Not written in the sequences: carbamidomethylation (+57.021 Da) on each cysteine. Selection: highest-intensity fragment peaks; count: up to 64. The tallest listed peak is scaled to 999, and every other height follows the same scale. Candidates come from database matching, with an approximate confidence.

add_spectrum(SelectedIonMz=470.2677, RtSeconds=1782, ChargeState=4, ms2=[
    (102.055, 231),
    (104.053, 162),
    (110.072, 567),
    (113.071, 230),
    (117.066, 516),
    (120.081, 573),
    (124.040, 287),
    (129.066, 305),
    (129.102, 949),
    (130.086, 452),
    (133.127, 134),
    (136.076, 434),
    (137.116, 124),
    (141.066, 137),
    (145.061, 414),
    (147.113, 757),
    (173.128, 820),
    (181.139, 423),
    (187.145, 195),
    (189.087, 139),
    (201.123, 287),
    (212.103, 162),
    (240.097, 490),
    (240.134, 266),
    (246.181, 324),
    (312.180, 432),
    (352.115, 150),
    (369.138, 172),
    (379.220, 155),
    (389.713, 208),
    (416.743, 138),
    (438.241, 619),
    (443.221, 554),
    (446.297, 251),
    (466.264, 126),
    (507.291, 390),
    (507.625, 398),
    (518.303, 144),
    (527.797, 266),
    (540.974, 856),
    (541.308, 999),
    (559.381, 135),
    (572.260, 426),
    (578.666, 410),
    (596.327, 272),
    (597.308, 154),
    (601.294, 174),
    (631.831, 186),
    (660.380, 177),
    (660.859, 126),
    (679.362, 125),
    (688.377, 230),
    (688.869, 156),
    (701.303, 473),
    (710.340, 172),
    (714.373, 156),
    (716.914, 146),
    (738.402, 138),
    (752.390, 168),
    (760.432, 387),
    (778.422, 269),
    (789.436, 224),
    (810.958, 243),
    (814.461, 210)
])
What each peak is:
147.113 y1+ +K
246.181 y2+ +V
446.297 y4+ +SI
559.381 y5+ +I
789.436 y7+ +DD
527.797 y9++ +HK
596.327 y10++ +H
660.380 y11++ +K
716.914 y12++ +L
760.432 y13++ +S
507.291 y13+++
810.958 y14++ +T
540.974 y14+++
578.666 y15+++ +L
145.061 b2+ +GS
129.102 y1-H2O+
130.086 y1-NH3+
240.134 b3-H2O+
117.066 a2+
110.072 Imm-H
507.625 y13+++ M+1
541.308 y14+++ M+1
Putative peptide: GSLTSLKHHKDDISIVK, probability 99%
Mods: none; Theoretical neutral mass: 1877.0371 Da; Error: +2.5 ppm; Bond coverage: 12 of 16; Protein match: Translation initiation factor IF-2, mitochondrial (MTIF2, P46199); Position in protein: 671-687; Protein's organism: Homo sapiens

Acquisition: The sample material stems from Homo sapiens. Sample conditions: extract: whole proteome; method: triplex SILAC (light/medium/heavy), basic reversed-phase fractionation, Q Exactive; silac mix: light lenalidomide 1 uM, medium lenalidomide 10 uM, heavy DMSO; fraction: 04. For digestion, trypsin was used. Fragmented by HCD.